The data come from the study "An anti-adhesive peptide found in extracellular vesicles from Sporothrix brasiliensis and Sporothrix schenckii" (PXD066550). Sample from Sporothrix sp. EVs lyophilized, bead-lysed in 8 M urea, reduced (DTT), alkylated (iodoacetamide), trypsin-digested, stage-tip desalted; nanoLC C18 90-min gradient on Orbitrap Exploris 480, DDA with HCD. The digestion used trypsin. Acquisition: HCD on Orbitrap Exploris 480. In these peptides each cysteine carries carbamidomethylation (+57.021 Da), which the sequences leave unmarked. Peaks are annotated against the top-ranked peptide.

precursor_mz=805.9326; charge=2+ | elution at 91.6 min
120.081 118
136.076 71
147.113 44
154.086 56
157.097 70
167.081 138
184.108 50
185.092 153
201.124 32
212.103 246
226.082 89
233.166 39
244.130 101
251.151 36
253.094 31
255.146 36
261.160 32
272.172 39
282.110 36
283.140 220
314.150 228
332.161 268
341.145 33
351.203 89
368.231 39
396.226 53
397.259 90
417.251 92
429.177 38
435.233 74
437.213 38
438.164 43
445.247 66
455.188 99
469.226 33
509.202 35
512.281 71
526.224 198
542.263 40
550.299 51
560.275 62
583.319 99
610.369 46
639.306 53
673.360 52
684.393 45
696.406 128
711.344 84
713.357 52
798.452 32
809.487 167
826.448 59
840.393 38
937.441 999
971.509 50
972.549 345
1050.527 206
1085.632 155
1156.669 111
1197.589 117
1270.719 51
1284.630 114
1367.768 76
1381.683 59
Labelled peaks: y1 +K = 147.113; y3 +HI = 397.259; y4 +D = 512.281; y5 +A = 583.319; y6 +L = 696.406; y7 +L = 809.487; y8 +Y = 972.549; y9 +L = 1085.632; y10 +A = 1156.669; y11 +N = 1270.719; y12 +P = 1367.768; y12++ = 684.393; b3 +[Acetyl]-SNP = 341.145; b4 +N = 455.188; b5 +A = 526.224; b6 +L = 639.306; b2-H2O = 226.082; b4-NH3 = 438.164; b5-NH3 = 509.202; b11-NH3 = 1197.589; int PNA = 283.140; int PNAL = 396.226; int LADH = 437.213; imm. Y = 136.076
Putative peptide: [Acetyl]-SNPNALYLLADHIK (prob. 99%)
Calculated mass: 1609.8464 Da
Error: +2.6 ppm
Share of listed intensity explained: 37%
Bond coverage: 11 of 13
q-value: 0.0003
Observed mass: 1609.851 Da
Likely co-fragmented peptide: LDPSFLPEFEYPR (2+), giving y2 = 272.172; y3 = 435.233; b5 = 560.275; b6 = 673.360; y5 = 711.344; y6 = 840.393; y7 = 937.441; y8 = 1050.527; y10 = 1284.630; y11 = 1381.683